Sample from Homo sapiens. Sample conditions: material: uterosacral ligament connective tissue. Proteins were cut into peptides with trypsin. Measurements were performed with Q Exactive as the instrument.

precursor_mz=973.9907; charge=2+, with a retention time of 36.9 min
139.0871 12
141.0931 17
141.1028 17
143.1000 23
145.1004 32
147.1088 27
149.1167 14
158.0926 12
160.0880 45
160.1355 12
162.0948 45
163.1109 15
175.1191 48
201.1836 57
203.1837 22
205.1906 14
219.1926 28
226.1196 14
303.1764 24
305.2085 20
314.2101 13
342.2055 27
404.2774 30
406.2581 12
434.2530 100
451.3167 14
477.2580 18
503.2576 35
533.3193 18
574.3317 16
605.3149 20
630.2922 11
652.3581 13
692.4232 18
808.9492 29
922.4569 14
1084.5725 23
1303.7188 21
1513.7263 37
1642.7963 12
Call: [iTRAQ8plex]-EPTMYVGSTSVQTSR (possible)
Ions assigned: 434.2530 -> b1; 175.1191 -> y1; 1513.7263 -> y14; 922.4569 -> y9; 406.2581 -> a1; 158.0926 -> y1-NH3